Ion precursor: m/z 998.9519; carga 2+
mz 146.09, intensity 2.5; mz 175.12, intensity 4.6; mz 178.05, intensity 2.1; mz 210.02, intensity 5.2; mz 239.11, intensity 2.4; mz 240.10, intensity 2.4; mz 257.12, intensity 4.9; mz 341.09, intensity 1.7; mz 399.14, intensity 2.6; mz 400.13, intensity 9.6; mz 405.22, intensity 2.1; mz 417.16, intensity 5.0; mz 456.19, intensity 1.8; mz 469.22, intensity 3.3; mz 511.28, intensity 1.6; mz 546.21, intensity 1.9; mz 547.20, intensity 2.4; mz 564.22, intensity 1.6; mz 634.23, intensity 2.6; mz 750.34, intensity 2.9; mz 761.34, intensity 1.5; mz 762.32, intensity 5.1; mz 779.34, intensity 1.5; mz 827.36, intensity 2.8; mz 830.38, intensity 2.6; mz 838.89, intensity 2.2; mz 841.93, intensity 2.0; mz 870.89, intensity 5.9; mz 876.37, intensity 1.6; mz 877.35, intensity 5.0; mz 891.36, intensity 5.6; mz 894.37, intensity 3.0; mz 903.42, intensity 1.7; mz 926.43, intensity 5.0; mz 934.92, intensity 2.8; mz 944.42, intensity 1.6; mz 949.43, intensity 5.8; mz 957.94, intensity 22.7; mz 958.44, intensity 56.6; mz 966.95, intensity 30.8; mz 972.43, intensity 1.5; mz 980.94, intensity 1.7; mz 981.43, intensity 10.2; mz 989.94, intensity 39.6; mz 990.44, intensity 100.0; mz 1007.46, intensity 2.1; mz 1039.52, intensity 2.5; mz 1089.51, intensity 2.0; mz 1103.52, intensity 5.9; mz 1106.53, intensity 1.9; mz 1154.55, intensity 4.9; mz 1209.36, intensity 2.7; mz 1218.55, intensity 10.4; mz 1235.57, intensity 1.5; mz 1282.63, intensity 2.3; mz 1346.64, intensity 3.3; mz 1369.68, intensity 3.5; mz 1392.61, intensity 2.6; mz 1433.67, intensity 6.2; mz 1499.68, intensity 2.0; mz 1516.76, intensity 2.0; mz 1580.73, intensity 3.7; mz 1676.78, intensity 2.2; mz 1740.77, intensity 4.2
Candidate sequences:
#1 QQC(cam)FSKDIVENYFM(diox)R, probable
Theoretical neutral mass: 1995.8819 Da; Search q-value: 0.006; Organism: Homo sapiens; Order taken from the database: N11-F13
What each peak is: 175.12 -> y(1), 239.11 -> b(2)-H2O, 240.10 -> b(2)-NH3, 257.12 -> b(2), 399.14 -> b(3)-H2O, 400.13 -> b(3)-NH3, 417.16 -> b(3), 546.21 -> b(4)-H2O, 547.20 -> b(4)-NH3, 564.22 -> b(4), 634.23 -> b(5)-NH3, 761.34 -> b(6)-H2O, 762.32 -> y(5), 779.34 -> b(6), 830.38 -> b(13)^2, 870.89 -> y(13)^2, 876.37 -> b(7)-H2O, 877.35 -> b(7)-NH3, 891.36 -> y(6), 894.37 -> b(7), 934.92 -> y(14)^2, 972.43 -> y(7)-H2O, 989.94 -> p-H2O^2, 990.44 -> y(7), 1007.46 -> b(8), 1089.51 -> b(9)-NH3, 1103.52 -> y(8), 1106.53 -> b(9), 1218.55 -> y(9), 1235.57 -> b(10), 1346.64 -> y(10), 1433.67 -> y(11), 1580.73 -> y(12), 1740.77 -> y(13)

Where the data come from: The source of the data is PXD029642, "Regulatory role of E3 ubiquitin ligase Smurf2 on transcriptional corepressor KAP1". The origin of the sample is Homo sapiens. The sample: strain: HEK293T; material: cells; genotype: FLAG-KAP1 overexpression. Digestion was done with trypsin. Instrument used: Q Exactive. Fragmentation used: HCD.